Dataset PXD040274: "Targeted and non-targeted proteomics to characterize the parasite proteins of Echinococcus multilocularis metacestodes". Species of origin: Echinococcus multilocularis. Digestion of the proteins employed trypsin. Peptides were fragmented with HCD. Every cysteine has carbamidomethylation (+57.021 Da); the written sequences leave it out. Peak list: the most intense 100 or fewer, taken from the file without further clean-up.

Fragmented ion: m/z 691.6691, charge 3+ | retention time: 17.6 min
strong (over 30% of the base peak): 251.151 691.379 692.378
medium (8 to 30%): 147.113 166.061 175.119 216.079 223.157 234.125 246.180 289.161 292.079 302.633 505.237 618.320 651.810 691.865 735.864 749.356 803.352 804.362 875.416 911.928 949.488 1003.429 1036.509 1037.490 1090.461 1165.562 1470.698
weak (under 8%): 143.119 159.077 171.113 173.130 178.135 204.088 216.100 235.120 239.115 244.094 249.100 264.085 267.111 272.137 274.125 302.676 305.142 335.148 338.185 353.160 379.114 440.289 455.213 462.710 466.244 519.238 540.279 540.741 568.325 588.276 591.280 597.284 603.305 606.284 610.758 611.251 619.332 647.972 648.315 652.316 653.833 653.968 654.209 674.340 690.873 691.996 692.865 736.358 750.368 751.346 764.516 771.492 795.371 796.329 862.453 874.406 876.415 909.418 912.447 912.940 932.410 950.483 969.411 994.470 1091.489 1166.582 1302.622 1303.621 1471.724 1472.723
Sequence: LHSQHPAHESSLMISENR [near certain, 99%]
Error: -0.1 ppm
Share of listed intensity explained: 32%
Species: Echinococcus multilocularis
Neutral mass: 2071.985 Da
Peaks accounted for: y1 (175.119) | a2 (223.157) | b2 (251.151) | y2-NH3 (272.137) | y2 (289.161) | internal-HSQ-H2O (335.148) | b3 (338.185) | internal-HSQ (353.160) | b4 (466.244) | y4 (505.237) | b11-H2O++ (597.284) | b5 (603.305) | b11++ (606.284) | y5 (618.320) | y11++ (651.810) | y11++ 13C (652.316) | b12-H2O++ (653.833) | y13++ (735.864) | y6 (749.356) | y14-H2O++ (795.371) | y7 (862.453) | y16++ (911.928) | y8 (949.488) | y9 (1036.509) | b9 (1037.490) | y10 (1165.562) | y11 (1302.622) | y11 13C (1303.621) | y13 (1470.698)